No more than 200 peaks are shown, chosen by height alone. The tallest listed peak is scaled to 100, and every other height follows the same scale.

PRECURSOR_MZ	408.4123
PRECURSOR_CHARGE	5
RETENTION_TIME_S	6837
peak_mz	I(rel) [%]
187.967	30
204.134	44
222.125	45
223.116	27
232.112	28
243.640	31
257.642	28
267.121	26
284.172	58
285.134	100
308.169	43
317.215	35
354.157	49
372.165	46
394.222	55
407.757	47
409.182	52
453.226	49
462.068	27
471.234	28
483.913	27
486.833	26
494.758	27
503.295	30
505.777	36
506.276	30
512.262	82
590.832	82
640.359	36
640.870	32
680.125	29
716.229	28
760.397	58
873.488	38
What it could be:
#1 FHSVAGC[+57.0215]VGIHLYEALHK [99%]
Chemical formula: C93H140N26O24S
Calculated monoisotopic mass: 2037.0255 Da
Precursor mass error: -0.2 ppm
From protein: OsmC family peroxiredoxin (aq_1515, O67481)
Location: 45-62
Measured neutral mass: 2037.025 Da
Residues whose order the peaks leave open: F1-H2, A5-C7, G9-I10, Y13-L16, H17-K18
Identified fragments: y2 (284.17); y6 (760.40); y7 (873.49); y8^2+ (505.78); y10^2+ (590.83); y10^3+ (394.22); y11^2+ (640.36); b2 (285.13); b3 (372.17); b4 (471.23); b2-H2O (267.12); b3-H2O (354.16); b4-H2O (453.23); internal-GIH (308.17); y8^2+ isotope (506.28)

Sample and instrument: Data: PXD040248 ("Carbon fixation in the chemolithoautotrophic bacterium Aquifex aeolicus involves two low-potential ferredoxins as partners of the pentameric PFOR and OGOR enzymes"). The biological material was derived from Aquifex aeolicus. Shotgun proteomic profiling of the chemolithoautotrophic hyperthermophile Aquifex aeolicus grown on hydrogen, thiosulfate and CO2, to check which carbon fixation enzymes (reverse TCA cycle, putative Wood-Ljungdahl-like pathway) are produced. These two runs are duplicate total-protein extracts prepared with the S-Trap method; there is no experimental contrast. Conditions of this sample: strain: VF5; material: cells; medium: SME mineral medium with H2/CO2 and thiosulfate; time: late exponential phase; extract: soluble fraction. The proteins had been digested by trypsin. Instrument: Q Exactive (fragmentation by HCD).